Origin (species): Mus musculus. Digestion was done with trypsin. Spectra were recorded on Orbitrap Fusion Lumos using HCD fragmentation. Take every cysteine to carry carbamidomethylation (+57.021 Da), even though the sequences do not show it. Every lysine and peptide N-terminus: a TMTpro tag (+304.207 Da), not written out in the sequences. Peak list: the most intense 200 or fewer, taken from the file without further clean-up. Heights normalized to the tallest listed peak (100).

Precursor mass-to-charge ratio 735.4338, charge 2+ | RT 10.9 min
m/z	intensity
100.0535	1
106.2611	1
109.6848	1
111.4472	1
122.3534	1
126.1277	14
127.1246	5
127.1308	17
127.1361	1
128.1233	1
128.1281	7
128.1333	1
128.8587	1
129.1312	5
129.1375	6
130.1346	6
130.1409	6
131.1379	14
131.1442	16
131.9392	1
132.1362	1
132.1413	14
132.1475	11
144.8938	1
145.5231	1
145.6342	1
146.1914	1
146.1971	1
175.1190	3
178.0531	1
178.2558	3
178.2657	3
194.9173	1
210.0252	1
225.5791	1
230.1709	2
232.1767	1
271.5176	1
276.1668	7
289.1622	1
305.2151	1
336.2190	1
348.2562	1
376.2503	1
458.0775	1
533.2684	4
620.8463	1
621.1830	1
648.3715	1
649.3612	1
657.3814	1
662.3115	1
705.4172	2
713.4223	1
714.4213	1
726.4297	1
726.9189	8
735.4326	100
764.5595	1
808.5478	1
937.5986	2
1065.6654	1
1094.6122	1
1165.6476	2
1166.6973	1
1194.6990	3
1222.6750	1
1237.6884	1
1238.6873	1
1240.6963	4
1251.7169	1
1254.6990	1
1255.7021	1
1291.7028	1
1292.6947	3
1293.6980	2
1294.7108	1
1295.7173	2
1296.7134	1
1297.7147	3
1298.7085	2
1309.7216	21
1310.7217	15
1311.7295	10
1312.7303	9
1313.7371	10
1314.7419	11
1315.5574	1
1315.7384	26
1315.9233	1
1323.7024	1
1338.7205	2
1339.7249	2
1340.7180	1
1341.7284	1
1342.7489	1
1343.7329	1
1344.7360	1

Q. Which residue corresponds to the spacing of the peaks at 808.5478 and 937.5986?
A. Gap 129.0508: glutamate (E), residue mass 129.0426.

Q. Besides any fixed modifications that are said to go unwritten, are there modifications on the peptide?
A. No.

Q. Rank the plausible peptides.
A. AKEQETR 0.98

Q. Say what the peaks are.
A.
reporter 126.1277
reporter 127.1246
reporter 127.1308
reporter 127.1361
reporter 128.1233
reporter 128.1281
reporter 128.1333
reporter 129.1312
reporter 129.1375
reporter 130.1346
reporter 130.1409
reporter 131.1379
reporter 131.1442
reporter 132.1362
reporter 132.1413
reporter 132.1475
y(1) 175.1190
y(2) 276.1668
whole tag 305.2151
a(1) 348.2562
b(1) 376.2503
y(4) 533.2684
b(6)²⁺ 648.3715
y(5) 662.3115
precursor-H2O²⁺ 726.4297
precursor-NH3²⁺ 726.9189
precursor²⁺ 735.4326
b(2) 808.5478
b(3) 937.5986
b(4) 1065.6654
y(6) 1094.6122
a(5) 1166.6973
b(5) 1194.6990

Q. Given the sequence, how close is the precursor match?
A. The theoretical value, m/z 735.4320, yields a relative error of +2.4 ppm.

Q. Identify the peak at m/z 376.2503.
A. m/z 376.2503 is assigned as b(1), that is, the first residue (A), charge 1+.

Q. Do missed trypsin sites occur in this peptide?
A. 1, located after K2.